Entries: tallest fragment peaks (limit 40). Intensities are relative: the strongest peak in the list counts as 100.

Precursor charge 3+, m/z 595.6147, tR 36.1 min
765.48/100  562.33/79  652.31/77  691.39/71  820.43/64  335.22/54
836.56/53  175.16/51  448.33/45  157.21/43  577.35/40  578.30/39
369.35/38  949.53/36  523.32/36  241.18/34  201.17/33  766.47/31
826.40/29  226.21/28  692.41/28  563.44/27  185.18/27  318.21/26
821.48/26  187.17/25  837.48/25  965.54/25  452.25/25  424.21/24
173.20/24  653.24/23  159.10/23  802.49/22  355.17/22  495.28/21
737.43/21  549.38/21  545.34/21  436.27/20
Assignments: y1 +R 175.16, y2 +C[+57.0215] 335.22, y3 +L 448.33, y4 +N 562.33, y5 +E 691.39, y6 +E 820.43, y7 +E 949.53, b5 452.25, b6 +A 523.32, b7 +E 652.31, b8 +L 765.48, b9 +A 836.56, b10 +E 965.54, y1-H2O 157.21, y2-NH3 318.21, y4-NH3 545.34, y6-H2O 802.49, y4 M+1 563.44, b7 M+1 653.24, y5 M+1 692.41, b8 M+1 766.47, y6 M+1 821.48, b9 M+1 837.48
First choice: SGIGHAELAEEENLC[+57.0215]R
Probability correct: 0.99
PTMs: carbamidomethylation on C15
Formula: C72H117N23O28S
Monoisotopic mass: 1783.8159 Da
Precursor mass error: +3.6 ppm
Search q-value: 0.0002
Source protein: Uncharacterized protein (Tb11.02.5660, Q384P0)
Organism: Trypanosoma brucei
Measured neutral mass: 1783.822 Da

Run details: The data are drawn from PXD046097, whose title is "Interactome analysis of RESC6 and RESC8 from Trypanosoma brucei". The sample was sourced from Trypanosoma brucei. Sample conditions: strain: procyclic form 29-13; material: mitochondrial extract; extract: streptavidin pulldown of biotinylated proteins; genotype: RESC8-TurboID, RESC14 RNAi. Protease for the digest: trypsin. Fragmentation: HCD; instrument: Orbitrap Fusion Lumos. MS2 resolution: low (0.5 m/z tolerance).